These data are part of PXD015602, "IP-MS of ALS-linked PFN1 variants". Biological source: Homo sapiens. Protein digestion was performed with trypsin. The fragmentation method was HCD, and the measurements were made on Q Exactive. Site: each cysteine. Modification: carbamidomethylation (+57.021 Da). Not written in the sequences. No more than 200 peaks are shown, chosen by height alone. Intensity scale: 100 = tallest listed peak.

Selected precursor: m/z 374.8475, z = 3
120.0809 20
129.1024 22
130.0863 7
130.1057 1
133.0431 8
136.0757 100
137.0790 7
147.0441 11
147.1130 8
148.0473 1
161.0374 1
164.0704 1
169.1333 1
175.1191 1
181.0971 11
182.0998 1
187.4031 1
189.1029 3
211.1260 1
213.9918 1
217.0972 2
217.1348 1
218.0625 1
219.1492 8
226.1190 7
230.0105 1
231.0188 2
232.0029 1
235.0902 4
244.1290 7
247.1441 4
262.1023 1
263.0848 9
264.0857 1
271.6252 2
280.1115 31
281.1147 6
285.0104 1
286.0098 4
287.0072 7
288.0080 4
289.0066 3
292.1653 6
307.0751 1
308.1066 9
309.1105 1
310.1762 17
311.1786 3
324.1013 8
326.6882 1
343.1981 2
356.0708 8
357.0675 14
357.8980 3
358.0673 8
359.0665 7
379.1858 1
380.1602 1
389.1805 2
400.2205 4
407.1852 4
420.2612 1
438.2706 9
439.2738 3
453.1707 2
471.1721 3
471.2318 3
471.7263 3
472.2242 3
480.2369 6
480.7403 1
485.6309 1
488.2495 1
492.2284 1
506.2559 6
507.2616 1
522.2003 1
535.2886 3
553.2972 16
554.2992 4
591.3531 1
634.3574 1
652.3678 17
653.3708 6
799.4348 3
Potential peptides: {"YCFVDKYK": 0.99}
Modifications: only the fixed ones | Calculated mass: 1121.5216 Da | Share of listed intensity explained: 73% | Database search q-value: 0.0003 | Residues whose order the peaks leave open: none
Assignments: 120.08 immonium F, 129.10 y1-H2O, 130.09 y1-NH3, 130.11 y1-H2O 13C, 133.04 immonium C(cam), 136.08 immonium Y, 137.08 immonium Y 13C, 147.11 y1, 211.13 y3-NH3²⁺, 219.15 int(FV-CO), 244.13 int(DK), 247.14 int(FV), 280.11 int(CF-CO), 281.11 int(CF-CO) 13C, 292.17 y2-H2O, 308.11 int(CF), 309.11 int(CF) 13C, 310.18 y2, 311.18 y2 13C, 324.10 b2, 326.69 y5²⁺, 343.20 int(VDK), 400.22 y6²⁺, 407.19 b6²⁺, 420.26 y3-H2O, 438.27 y3, 439.27 y3 13C, 471.17 b3, 471.23 y7-H2O²⁺, 471.73 y7-NH3²⁺, 472.22 y7-NH3²⁺ 13C, 480.24 y7²⁺, 480.74 y7²⁺ 13C, 522.20 int(CFVD), 535.29 y4-H2O, 553.30 y4, 554.30 y4 13C, 634.36 y5-H2O, 652.37 y5, 653.37 y5 13C, 799.43 y6